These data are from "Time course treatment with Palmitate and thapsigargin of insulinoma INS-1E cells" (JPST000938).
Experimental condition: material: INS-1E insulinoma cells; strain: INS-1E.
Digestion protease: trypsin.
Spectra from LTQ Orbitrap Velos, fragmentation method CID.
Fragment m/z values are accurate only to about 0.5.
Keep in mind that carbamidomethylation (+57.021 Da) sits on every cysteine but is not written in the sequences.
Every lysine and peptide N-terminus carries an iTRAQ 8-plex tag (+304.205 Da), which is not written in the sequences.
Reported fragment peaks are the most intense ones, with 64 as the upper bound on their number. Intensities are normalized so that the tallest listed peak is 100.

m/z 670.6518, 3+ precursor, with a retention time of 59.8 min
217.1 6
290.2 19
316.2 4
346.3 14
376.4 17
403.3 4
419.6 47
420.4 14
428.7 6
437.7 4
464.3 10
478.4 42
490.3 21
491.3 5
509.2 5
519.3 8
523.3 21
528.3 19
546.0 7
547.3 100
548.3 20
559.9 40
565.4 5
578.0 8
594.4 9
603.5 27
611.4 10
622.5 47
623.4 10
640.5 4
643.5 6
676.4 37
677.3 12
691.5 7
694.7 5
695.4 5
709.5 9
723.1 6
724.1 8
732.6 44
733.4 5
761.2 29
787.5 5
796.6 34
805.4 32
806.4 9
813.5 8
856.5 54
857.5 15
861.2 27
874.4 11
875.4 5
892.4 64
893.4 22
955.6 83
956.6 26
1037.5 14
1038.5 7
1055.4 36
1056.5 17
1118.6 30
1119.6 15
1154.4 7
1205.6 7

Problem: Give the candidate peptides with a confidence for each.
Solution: AFVSM(+15.99)VYSEEGAEDR [99%]

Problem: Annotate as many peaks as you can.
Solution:
| m/z | ion |
|---|---|
| 290.2 | y2 |
| 376.4 | b1 |
| 403.3 | y7(2+) |
| 437.7 | y8-H2O(2+) |
| 478.4 | b6(2+) |
| 490.3 | y4 |
| 491.3 | y4+i |
| 519.3 | y9-H2O(2+) |
| 523.3 | b2 |
| 528.3 | y9(2+) |
| 547.3 | y5 |
| 548.3 | y5+i |
| 559.9 | b7(2+) |
| 578.0 | y10(2+) |
| 594.4 | a3 or b8-H2O(2+) |
| 603.5 | b8(2+) |
| 622.5 | b3 |
| 623.4 | b3+i |
| 676.4 | y6 |
| 677.3 | y6+i |
| 691.5 | b4-H2O |
| 709.5 | b4 |
| 732.6 | b10(2+) |
| 761.2 | b11(2+) |
| 796.6 | b12(2+) |
| 805.4 | y7 |
| 806.4 | y7+i |
| 856.5 | b5 |
| 857.5 | b5+i |
| 861.2 | b13(2+) |
| 874.4 | y8-H2O |
| 892.4 | y8 |
| 893.4 | y8+i |
| 955.6 | b6 |
| 956.6 | b6+i |
| 1037.5 | y9-H2O |
| 1055.4 | y9 |
| 1056.5 | y9+i |
| 1118.6 | b7 |
| 1119.6 | b7+i |
| 1154.4 | y10 |
| 1205.6 | b8 |